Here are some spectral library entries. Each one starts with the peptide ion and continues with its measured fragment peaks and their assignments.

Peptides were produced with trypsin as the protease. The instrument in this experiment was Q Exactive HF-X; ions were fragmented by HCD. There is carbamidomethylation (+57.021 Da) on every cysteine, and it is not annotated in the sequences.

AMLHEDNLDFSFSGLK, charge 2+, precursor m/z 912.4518
110.07 39 [immonium H]
120.08 20 [immonium F]
129.10 14 [y1-H2O]
133.09 36
147.11 17 [y1]
175.12 15
203.09 18 [b2]
214.12 16
228.14 100
276.17 14
300.93 16
317.22 12 [y3]
327.21 19
347.21 24
404.26 18 [y4]
418.25 27
425.24 15 [a4]
453.24 22 [b4]
489.28 30
582.28 16 [b5]
636.36 42
637.37 12
638.36 12 [y6]
735.43 19
754.86 69 [y13++]
785.43 19 [y7]
811.41 17 [y14++]
864.47 22
900.46 13 [y8]
903.45 17
903.94 19 [precursor-NH3++]
992.53 16
1039.47 12 [b9]
1123.65 13
1152.56 41
1242.62 25 [y11]
1281.61 26
1371.66 30 [y12]
1382.66 25
1496.70 27
Confidence: almost certain, 99%

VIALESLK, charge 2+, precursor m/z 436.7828
120.08 73
129.10 25 [y1-H2O]
147.11 8 [y1]
157.14 15
166.09 100
166.97 7
175.12 7
185.13 9
185.17 68 [a2]
197.13 5
200.14 12
201.13 12
207.12 9
213.16 19 [b2]
215.14 7
229.12 7
235.11 8
243.14 4
253.12 58
260.20 5 [y2]
329.19 7
342.21 6
347.23 8 [y3]
385.21 8
388.23 6
428.26 14
429.25 6
446.28 10
476.28 5 [y4]
498.30 9
513.35 6
515.29 6
541.34 17
589.36 6 [y5]
610.36 7
628.38 12
630.40 8
659.39 12
660.40 54 [y6]
773.49 10 [y7]
Confidence: almost certain, 99%